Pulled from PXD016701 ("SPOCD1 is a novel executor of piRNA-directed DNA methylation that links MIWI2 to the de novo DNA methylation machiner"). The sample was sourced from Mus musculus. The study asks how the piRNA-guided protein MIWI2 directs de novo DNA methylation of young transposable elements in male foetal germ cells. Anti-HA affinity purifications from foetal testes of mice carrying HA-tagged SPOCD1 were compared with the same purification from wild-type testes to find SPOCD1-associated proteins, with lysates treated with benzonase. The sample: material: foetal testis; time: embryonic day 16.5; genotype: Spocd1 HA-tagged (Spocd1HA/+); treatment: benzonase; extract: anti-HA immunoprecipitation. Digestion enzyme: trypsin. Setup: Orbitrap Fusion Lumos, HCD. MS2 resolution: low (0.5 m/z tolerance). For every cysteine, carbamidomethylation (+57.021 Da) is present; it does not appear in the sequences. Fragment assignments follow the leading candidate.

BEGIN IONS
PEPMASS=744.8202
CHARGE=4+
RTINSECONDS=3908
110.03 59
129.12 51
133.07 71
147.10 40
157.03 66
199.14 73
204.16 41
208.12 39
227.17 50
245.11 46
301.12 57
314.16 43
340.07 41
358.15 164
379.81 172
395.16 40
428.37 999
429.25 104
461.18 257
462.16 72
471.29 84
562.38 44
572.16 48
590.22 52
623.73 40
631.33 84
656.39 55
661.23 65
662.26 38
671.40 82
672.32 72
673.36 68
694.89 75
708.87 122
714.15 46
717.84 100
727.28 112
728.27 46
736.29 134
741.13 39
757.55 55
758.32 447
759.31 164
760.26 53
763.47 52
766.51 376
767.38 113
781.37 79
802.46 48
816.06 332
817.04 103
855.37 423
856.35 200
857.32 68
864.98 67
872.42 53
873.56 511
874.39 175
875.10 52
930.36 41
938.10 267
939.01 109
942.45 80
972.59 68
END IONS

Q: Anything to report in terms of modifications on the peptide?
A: No, there is none to report.

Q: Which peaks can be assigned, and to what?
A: 147.10 is y1 | 204.16 is y2 | 461.18 is y4 | 590.22 is y5 | 661.23 is y6 | 758.32 is y7 | 379.81 is y7^2 | 855.37 is y8 | 428.37 is y8^2 | 942.45 is y9 | 358.15 is b3 | 471.29 is b4 | 708.87 is b12^2 | 766.51 is b13^2 | 816.06 is b14^2 | 873.56 is b15^2 | 938.10 is b16^2 | 129.12 is y1-18 | 110.03 is H immonium | 462.16 is y4 isotope | 759.31 is y7 isotope | 856.35 is y8 isotope

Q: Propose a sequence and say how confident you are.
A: GYHLNEEGTRCVDVDECSPPAEPCGK
Chance of being right: 99%

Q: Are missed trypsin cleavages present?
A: Count: 1. Location: after R10.